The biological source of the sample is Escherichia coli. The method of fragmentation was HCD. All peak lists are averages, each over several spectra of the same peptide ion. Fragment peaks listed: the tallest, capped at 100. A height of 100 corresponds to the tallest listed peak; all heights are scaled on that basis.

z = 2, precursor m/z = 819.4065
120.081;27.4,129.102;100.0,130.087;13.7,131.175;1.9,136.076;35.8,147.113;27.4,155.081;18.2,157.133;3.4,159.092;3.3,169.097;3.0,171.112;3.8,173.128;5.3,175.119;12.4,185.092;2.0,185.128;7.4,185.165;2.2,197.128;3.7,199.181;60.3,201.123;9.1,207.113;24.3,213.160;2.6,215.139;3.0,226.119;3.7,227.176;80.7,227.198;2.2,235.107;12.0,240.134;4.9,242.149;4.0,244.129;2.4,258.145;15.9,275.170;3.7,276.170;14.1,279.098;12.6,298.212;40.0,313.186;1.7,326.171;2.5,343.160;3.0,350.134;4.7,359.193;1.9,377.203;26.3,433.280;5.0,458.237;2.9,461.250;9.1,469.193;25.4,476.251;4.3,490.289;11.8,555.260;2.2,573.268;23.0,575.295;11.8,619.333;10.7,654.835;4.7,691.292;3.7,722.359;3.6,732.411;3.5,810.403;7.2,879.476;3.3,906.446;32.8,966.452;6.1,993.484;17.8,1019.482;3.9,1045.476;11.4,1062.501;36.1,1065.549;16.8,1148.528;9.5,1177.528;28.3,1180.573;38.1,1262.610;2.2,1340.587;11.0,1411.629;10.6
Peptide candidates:
* Q(pyro)AFKN(deam)GEFIEITEK 99%
PTMs: cyclisation to pyroglutamate on Q1 and deamidation on N5
Intensity explained: 38%
Residues the ladder does not order: Q1-F3, G6-E7, T12-E13
Matched peaks: 120.081 (imm(F)), 129.102 (y1-H2O+), 130.087 (y1-NH3+), 147.113 (y1+), 155.081 (a2+), 258.145 (y2-H2O+), 359.193 (y3-H2O+), 377.203 (y3+), 458.237 (b4+), 490.289 (y4+), 555.260 (b5-H2O+), 573.268 (b5+), 619.333 (y5+), 654.835 (y11++), 732.411 (y6+), 810.403 (prec-H2O++), 879.476 (y7+), 1019.482 (b9+), 1065.549 (y9+), 1148.528 (b10+), 1180.573 (y10+)